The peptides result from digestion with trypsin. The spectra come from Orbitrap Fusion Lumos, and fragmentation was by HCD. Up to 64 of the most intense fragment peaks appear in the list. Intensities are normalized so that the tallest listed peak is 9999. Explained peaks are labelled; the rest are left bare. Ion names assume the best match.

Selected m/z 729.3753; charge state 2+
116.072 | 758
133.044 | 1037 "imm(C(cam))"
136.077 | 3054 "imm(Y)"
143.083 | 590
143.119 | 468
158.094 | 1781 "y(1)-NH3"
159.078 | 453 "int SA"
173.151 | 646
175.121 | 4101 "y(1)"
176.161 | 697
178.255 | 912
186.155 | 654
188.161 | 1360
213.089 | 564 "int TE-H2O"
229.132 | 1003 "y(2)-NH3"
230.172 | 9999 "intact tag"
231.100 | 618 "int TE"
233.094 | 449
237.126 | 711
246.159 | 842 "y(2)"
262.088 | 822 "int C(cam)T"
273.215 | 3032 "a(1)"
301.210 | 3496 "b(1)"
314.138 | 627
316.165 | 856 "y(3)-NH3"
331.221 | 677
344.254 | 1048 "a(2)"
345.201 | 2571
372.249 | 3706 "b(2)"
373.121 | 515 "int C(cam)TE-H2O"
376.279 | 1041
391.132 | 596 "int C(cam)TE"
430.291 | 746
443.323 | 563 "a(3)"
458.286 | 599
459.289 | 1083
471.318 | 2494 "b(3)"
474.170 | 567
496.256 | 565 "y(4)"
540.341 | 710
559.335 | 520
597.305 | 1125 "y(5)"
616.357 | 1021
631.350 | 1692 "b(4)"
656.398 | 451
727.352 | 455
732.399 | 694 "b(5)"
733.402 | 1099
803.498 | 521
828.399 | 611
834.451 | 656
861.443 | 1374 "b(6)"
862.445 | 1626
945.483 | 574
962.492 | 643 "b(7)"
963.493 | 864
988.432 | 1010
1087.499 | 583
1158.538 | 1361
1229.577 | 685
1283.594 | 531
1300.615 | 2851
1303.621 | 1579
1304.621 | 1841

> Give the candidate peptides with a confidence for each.
(tmt)-AAVC(cam)TETYSAR
P(correct): 99%